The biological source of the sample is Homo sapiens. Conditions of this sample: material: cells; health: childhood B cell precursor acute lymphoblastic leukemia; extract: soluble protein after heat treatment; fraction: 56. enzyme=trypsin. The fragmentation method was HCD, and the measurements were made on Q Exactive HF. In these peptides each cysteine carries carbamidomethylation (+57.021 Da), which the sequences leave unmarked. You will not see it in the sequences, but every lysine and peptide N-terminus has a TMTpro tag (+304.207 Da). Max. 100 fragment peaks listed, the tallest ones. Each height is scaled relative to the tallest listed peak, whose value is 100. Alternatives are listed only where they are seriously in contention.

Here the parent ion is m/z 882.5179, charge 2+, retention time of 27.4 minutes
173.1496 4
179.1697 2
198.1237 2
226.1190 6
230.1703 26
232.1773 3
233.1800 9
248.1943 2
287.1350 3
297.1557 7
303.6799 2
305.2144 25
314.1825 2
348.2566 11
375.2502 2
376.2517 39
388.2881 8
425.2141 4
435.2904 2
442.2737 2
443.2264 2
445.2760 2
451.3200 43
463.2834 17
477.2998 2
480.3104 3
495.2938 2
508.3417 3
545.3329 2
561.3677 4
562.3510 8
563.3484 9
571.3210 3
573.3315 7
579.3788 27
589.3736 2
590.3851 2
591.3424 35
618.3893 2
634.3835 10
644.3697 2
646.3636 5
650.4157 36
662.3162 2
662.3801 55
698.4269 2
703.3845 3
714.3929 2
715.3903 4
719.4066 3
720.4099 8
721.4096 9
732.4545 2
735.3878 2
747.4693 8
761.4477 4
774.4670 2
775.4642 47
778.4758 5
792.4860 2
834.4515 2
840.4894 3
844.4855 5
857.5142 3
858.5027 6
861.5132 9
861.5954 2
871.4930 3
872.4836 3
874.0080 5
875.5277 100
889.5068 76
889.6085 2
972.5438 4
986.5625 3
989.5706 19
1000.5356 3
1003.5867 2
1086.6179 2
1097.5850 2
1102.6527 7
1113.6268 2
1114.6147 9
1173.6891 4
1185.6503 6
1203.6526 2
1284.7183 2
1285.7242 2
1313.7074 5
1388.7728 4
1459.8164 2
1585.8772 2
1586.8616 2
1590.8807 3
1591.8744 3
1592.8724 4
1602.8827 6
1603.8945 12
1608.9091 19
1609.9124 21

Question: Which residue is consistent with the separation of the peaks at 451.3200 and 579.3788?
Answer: A gap of 128.0588 fits glutamine (Q), residue mass 128.0586.

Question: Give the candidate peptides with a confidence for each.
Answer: ASQALNPQAQK
Conf.: near certain

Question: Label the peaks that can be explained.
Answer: 198.1237 (internal PQ-CO), 226.1190 (internal PQ), 287.1350 (internal SQA), 297.1557 (internal PQA), 305.2144 (intact tag), 348.2566 (a1+), 376.2517 (b1+), 425.2141 (internal PQAQ), 435.2904 (a2+), 445.2760 (b2-H2O+), 451.3200 (y1+), 463.2834 (b2+), 495.2938 (y6++), 561.3677 (y2-H2O+), 562.3510 (y2-NH3+), 563.3484 (a3+), 573.3315 (b3-H2O+), 579.3788 (y2+), 591.3424 (b3+), 634.3835 (a4+), 644.3697 (b4-H2O+), 650.4157 (y3+), 662.3801 (b4+), 747.4693 (a5+), 761.4477 (y4-NH3+), 775.4642 (b5+), 778.4758 (y4+), 858.5027 (y5-NH3+), 861.5132 (a6+), 871.4930 (b6-H2O+), 872.4836 (b6-NH3+), 874.0080 (precursor-NH3++), 875.5277 (y5+), 889.5068 (b6+), 972.5438 (y6-NH3+), 986.5625 (b7+), 989.5706 (y6+), 1086.6179 (a8+), 1097.5850 (b8-NH3+), 1102.6527 (y7+), 1114.6147 (b8+), 1173.6891 (y8+), 1185.6503 (b9+), 1284.7183 (y9-NH3+), 1285.7242 (a10+), 1313.7074 (b10+), 1388.7728 (y10+)